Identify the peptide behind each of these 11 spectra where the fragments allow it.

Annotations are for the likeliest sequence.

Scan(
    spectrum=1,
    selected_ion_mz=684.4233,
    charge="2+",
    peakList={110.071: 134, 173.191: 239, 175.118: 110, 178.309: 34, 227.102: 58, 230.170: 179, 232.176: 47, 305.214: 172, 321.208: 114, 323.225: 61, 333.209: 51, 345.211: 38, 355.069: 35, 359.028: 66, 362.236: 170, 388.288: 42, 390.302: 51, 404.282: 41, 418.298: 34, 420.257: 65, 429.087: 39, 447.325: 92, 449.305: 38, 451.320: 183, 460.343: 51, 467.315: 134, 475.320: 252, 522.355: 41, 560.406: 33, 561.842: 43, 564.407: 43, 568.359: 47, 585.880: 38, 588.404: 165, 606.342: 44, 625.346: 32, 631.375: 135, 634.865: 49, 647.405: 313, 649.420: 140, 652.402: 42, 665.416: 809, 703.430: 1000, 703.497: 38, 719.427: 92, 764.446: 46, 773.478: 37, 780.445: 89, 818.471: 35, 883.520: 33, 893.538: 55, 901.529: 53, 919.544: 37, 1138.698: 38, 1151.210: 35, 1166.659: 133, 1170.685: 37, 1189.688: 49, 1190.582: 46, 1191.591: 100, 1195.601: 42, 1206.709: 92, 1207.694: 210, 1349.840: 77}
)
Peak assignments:
703.430,b4
665.416,y3
647.405,y3-H2O
475.320,b2
451.320,y1
305.214,intact tag
362.236,b1
588.404,b3
447.325,a2
780.445,y4
560.406,a3
Proposed sequence: [TMTpro]-GIIDP[Oxidation]TK[TMTpro] (low)

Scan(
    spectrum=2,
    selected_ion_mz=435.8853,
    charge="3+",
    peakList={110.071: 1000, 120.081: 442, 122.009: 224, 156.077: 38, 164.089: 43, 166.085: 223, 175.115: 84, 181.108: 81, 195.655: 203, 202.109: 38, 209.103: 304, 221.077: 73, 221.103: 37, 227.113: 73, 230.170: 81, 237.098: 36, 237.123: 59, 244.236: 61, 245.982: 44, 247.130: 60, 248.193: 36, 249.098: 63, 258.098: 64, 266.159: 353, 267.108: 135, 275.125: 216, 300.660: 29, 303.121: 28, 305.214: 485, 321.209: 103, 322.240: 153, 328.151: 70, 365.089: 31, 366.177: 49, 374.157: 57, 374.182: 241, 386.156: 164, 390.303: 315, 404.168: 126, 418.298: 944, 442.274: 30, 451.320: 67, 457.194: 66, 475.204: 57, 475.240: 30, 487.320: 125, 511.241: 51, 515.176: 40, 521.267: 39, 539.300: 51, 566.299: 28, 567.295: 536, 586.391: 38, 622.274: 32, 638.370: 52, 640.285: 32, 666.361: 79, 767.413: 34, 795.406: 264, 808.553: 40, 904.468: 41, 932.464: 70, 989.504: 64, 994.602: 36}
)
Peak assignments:
110.071,imm(H)
418.298,b1
567.295,b2
305.214,intact tag
120.081,imm(F)
390.303,a1
209.103,internal-HA
795.406,b4
374.182,y3
166.085,y1
275.125,internal-HH
386.156,internal-EHH-H2O
267.108,internal-EH
404.168,internal-EHH
181.108,internal-HA-CO
666.361,b3
932.464,b5
249.098,internal-EH-H2O
247.130,internal-HH-CO
237.123,y2
475.204,internal-EHHA
638.370,a3
539.300,a2
511.241,y4
366.177,internal-VEH
904.468,a5
515.176,internal-C[+45.9877]VEH
767.413,a4
640.285,y5
622.274,y5-H2O
Proposed sequence: [+304.2071]-IC[+45.9877]VEHHAF (fairly high)

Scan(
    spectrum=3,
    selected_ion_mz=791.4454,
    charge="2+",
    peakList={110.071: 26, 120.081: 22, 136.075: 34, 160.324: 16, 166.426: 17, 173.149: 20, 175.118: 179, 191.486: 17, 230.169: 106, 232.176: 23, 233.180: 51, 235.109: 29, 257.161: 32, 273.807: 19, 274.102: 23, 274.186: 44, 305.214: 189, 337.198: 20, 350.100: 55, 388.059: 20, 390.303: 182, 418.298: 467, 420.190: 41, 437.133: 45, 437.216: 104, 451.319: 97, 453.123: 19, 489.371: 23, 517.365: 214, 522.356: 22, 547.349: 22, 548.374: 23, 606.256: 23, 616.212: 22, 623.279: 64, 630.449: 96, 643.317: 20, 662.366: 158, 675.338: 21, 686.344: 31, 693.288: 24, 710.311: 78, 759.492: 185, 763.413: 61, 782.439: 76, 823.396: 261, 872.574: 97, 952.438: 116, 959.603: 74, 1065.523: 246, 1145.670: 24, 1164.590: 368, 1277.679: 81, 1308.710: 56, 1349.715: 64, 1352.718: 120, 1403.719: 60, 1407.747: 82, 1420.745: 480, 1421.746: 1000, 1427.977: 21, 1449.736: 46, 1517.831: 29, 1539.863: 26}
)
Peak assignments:
418.298,b1
1164.590,y10
823.396,y7
1065.523,y9
517.365,b2
305.214,intact tag
759.492,b4
390.303,a1
175.118,y1
952.438,y8
437.216,y3
872.574,b5
630.449,b3
710.311,y6
782.439,p-H2O^2
959.603,b6
623.279,y5
1308.710,b9
350.100,internal-GEM[Dioxidation]
437.133,internal-SGEM[Dioxidation]
274.186,y2
420.190,y3-NH3
257.161,y2-NH3
693.288,y6-NH3
1145.670,b8
606.256,y5-NH3
274.102,internal-SGE
489.371,a2
Proposed sequence: [TMTpro]-LVLELSGEM[Dioxidation]VR (fairly high)
Modified residues: a TMTpro tag on the N-terminus and dioxidation on M9; Molecular formula: C62[13C]7H121N15[15N]2O22S; Error: -0.4 ppm

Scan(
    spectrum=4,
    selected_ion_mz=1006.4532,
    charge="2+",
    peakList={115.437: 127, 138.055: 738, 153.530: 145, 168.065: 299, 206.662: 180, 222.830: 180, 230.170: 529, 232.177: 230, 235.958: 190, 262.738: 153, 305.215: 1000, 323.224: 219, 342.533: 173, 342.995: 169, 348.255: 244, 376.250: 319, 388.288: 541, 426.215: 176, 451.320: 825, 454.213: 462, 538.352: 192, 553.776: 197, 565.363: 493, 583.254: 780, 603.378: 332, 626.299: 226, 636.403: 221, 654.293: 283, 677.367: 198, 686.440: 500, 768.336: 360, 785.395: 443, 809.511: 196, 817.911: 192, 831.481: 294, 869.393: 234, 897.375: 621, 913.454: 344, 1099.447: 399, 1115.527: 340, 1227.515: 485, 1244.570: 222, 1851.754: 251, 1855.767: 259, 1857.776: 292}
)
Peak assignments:
305.215,intact tag
451.320,y1
583.254,b2
897.375,b5
565.363,y2
1227.515,b7
454.213,b1
785.395,y4
1099.447,b6
768.336,b4
913.454,y5
1115.527,y6
654.293,b3
626.299,a3
1244.570,y7
636.403,y3
426.215,a1
Proposed sequence: [+304.2071]-C[+45.9877]EANEW[+15.9949]QC[+45.9877]ANK[+304.2071] (low)

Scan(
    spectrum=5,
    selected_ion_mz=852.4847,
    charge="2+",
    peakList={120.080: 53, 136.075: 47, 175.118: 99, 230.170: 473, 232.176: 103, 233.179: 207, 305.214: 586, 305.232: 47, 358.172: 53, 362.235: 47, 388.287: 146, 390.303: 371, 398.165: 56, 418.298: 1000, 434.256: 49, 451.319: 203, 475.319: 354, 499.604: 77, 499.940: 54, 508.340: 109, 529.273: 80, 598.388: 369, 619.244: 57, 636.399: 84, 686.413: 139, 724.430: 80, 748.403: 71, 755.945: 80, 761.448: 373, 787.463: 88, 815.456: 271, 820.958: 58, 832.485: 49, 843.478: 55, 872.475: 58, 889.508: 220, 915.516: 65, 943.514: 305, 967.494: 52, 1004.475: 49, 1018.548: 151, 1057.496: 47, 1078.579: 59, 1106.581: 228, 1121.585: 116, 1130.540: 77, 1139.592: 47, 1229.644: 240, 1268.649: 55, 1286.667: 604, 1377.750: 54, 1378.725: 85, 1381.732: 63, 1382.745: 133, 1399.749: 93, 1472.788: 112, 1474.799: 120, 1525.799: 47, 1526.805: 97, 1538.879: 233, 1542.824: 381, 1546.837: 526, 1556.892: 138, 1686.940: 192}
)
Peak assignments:
418.298,b1
1286.667,y8
305.214,intact tag
761.448,y3
390.303,a1
598.388,y2
475.319,b2
943.514,b6
815.456,b5
1229.644,y7
1538.879,b8
1106.581,b7
889.508,y4
1018.548,y5
686.413,b4
787.463,a5
724.430,internal-QYK[TMTpro]
915.516,a6
1078.579,a7
872.475,y4-NH3
398.165,internal-GPNE
1268.649,y8-H2O
843.478,p-H2O^2
120.080,imm(F)
136.075,imm(Y)
Proposed sequence: [TMTpro]-LGPNEQYK[TMTpro]F (high)
Modified residues: a TMTpro tag on the N-terminus and a TMTpro tag on K8; Molecular formula: C67[13C]14H124N14[15N]4O21; Error: +0.5 ppm

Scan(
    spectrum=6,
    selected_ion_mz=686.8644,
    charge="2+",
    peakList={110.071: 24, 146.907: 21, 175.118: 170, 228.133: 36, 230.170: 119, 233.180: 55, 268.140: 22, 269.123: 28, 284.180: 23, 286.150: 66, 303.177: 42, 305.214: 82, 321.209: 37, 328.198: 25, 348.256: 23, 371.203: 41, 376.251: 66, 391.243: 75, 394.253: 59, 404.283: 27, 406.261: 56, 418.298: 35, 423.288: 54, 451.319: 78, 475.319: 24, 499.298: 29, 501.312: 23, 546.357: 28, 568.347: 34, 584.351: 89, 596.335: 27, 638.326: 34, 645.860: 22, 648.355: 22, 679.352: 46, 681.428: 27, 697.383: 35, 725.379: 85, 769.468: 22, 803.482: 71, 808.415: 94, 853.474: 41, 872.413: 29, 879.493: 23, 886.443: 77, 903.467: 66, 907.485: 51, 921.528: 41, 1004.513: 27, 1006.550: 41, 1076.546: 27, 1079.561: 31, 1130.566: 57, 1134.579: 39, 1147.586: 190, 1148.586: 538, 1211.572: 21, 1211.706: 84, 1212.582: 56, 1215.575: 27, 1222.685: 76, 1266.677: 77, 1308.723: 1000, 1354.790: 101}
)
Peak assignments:
175.118,y1
808.415,b4-CH4SO
584.351,y5-CH4SO
725.379,b3
305.214,intact tag
903.467,y7-CH4SO
286.150,y2-NH3
406.261,b1
907.485,b5-CH4SO
303.177,y2
1006.550,b6-CH4SO
697.383,a3
872.413,b4
596.335,b2
501.312,y4
648.355,y5
Proposed sequence: [TMTpro]-TW[Trp->Kynurenin]EM[Oxidation]VVQR (low)

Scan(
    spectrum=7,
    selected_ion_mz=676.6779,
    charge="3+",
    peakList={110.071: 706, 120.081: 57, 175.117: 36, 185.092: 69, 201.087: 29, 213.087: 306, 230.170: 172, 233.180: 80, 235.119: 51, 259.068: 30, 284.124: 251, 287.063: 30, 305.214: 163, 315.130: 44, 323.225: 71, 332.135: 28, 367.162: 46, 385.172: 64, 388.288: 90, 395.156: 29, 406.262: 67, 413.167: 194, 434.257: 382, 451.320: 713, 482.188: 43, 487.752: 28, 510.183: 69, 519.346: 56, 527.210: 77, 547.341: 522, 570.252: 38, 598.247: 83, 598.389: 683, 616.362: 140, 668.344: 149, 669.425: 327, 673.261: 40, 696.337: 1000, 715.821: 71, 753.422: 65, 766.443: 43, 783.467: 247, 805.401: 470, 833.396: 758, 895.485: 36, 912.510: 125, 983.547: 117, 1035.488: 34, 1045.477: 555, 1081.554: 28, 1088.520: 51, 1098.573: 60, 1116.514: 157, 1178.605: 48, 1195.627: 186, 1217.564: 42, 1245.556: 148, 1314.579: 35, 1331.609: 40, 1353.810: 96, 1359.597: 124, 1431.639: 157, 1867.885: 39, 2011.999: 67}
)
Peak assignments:
696.337,b3
833.396,b4
451.320,y1
110.071,imm(H)
598.389,y2
1045.477,b6
547.341,b2
805.401,a4
434.257,b1
669.425,y3
213.087,internal-PD
284.124,internal-PDA
783.467,y4
413.167,internal-PDAE
1195.627,y8
305.214,intact tag
1116.514,b7
668.344,a3
1245.556,b8
912.510,y5
1359.597,b9
983.547,y6
598.247,internal-PDAENA
527.210,internal-PDAEN
715.821,b10^2
185.092,internal-PD-CO
406.262,a1
1098.573,y7
120.081,imm(F)
519.346,a2
1088.520,a7
235.119,internal-HP
1178.605,y8-NH3
315.130,internal-AEN
766.443,y4-NH3
1217.564,a8
1331.609,a9
895.485,y5-NH3
259.068,internal-C[+45.9877]H-CO
287.063,internal-C[+45.9877]H
201.087,internal-AE
1081.554,y7-NH3
Proposed sequence: [+304.2071]-ELC[+45.9877]HPDAENAFK[+304.2071] (fairly high)

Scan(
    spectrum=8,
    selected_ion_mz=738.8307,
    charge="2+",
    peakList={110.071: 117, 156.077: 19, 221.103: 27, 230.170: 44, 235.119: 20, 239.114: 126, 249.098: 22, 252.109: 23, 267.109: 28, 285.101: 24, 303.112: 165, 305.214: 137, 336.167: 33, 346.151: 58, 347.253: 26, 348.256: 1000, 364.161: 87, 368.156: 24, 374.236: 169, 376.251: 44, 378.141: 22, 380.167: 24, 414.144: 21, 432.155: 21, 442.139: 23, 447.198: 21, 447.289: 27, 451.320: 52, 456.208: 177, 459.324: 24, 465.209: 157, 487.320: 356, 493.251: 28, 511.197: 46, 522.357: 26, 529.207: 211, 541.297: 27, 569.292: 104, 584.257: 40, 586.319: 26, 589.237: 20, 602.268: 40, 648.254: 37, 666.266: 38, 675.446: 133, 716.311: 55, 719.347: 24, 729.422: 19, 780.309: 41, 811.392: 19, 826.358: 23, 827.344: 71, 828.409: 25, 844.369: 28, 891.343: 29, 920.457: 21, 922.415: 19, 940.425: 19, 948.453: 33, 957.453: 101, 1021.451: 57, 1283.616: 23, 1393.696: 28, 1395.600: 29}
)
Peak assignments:
529.207,y4
456.208,b1
303.112,y2
465.209,y4-CH4SO
305.214,intact tag
239.114,y2-CH4SO
110.071,imm(H)
569.292,b2
957.453,y8-CH4SO
364.161,internal-HPE
346.151,internal-HPE-H2O
1021.451,y8
716.311,y6-CH4SO
511.197,y4-H2O
780.309,y6
602.268,y5-CH4SO
666.266,y5
648.254,y5-H2O
948.453,b5
891.343,y7-NH3
493.251,internal-LQNH
844.369,y7-CH4SO
541.297,a2
285.101,y2-H2O
368.156,y3-CH4SO
380.167,internal-QNH
920.457,a5
414.144,y3-H2O
432.155,y3
811.392,b4
Proposed sequence: [+304.2071]-C[+47.9847]LQNHPEHM[+15.9949] (very low); else [+304.2071]-C[+47.9847]LQNHPEH[+15.9949]M (very low)
The peaks do not settle the modification site.

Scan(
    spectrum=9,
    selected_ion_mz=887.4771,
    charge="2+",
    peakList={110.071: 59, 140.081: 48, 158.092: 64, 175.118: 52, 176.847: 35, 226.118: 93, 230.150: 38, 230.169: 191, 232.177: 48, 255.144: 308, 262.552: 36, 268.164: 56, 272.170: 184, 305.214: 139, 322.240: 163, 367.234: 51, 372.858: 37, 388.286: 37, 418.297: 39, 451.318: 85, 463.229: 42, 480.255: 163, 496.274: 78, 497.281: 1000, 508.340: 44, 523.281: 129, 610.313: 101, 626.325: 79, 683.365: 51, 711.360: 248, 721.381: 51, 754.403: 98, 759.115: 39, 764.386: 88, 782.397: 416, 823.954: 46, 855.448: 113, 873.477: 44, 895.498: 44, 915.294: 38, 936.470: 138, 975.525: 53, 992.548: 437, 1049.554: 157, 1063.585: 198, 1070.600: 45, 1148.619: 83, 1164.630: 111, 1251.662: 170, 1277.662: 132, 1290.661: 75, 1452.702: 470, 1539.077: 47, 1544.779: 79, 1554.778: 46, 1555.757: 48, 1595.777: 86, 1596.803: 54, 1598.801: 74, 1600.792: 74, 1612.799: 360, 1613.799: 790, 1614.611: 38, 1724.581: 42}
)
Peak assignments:
497.281,y4
992.548,y9
782.397,b4
255.144,y2-NH3
711.360,b3
1063.585,y10
272.170,y2
1251.662,y12
480.255,y4-NH3
1049.554,b7
305.214,intact tag
936.470,b6
1277.662,b9
523.281,b1
1164.630,y11
610.313,b2
754.403,a4
226.118,internal-PQ
764.386,b4-H2O
1148.619,b8
626.325,y5
496.274,internal-PGLVE
158.092,y1-NH3
268.164,internal-PGL
975.525,y9-NH3
175.118,y1
683.365,a3
367.234,internal-PGLV
895.498,y8
Proposed sequence: [TMTpro]-W[Dioxidation]STAPGLVEPQPR (fairly high)
Modified residues: a TMTpro tag on the N-terminus and dioxidation on W1; Molecular formula: C73[13C]7H125N19[15N]2O24; Error: +0.8 ppm

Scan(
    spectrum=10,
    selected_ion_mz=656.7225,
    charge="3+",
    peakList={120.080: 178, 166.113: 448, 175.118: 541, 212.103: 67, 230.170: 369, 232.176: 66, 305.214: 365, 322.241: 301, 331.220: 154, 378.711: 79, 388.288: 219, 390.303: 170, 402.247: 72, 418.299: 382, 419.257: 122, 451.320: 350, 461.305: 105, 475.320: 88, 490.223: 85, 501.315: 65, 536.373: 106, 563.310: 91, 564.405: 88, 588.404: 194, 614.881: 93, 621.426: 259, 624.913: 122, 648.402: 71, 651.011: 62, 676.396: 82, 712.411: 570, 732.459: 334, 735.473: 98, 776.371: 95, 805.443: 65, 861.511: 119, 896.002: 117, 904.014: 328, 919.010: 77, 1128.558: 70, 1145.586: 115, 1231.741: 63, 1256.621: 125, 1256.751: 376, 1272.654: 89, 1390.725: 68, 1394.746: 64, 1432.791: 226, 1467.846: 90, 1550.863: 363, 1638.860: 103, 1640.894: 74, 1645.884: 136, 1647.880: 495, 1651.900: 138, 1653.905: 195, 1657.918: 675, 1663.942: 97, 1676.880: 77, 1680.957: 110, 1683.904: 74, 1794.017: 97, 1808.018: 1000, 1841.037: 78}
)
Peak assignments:
712.411,y6
175.118,y1
418.299,b1
1256.751,b5
305.214,intact tag
1550.863,y10
1432.791,y9-NH3
390.303,a1
1680.957,b9
1663.942,b9-NH3
1467.846,b7
402.247,y3
501.315,y4
1231.741,y8
Proposed sequence: [TMTpro]-ITW[Dioxidation]SK[TMTpro]PNVNLR (fairly high)
Modified residues: a TMTpro tag on the N-terminus, dioxidation on W3 and a TMTpro tag on K5; Molecular formula: C76[13C]14H148N20[15N]4O24; Error: +0.4 ppm

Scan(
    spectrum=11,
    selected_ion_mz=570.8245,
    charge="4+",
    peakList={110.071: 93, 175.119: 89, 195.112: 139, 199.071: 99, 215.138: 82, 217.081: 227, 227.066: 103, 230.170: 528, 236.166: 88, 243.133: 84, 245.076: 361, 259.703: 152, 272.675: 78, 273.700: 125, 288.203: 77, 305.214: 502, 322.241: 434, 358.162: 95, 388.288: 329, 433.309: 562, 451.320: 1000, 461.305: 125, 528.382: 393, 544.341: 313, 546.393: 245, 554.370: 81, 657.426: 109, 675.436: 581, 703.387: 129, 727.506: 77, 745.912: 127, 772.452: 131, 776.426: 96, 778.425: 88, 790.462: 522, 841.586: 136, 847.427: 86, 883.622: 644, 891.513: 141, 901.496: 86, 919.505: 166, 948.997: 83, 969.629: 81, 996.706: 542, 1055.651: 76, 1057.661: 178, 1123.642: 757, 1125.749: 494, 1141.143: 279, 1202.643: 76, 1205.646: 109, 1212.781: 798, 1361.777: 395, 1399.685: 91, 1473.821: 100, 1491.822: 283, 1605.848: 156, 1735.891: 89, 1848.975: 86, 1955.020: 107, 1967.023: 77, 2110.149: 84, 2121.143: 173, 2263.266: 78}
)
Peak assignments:
451.320,y1
1212.781,y5
883.622,y2
675.436,b3
433.309,b1
996.706,y3
790.462,b4
305.214,intact tag
1125.749,y4
1361.777,y6
528.382,b2-H2O
245.076,internal-ED
546.393,b2
217.081,internal-SE
919.505,b5
1605.848,y8
891.513,a5
772.452,b4-H2O
745.912,y7^2
273.700,b2^2
657.426,b3-H2O
227.066,internal-ED-H2O
199.071,internal-SE-H2O
358.162,internal-LED
901.496,b5-H2O
243.133,internal-LE
215.138,internal-LE-CO
554.370,y4-H2O^2
Proposed sequence: [+304.2071]-KLEDEC[+45.9877]SELK[+304.2071]K[+304.2071] (fairly high)

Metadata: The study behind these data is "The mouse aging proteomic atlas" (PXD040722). Organism of origin: Mus musculus. Digestion of the proteins employed trypsin. Measured on Orbitrap Fusion Lumos.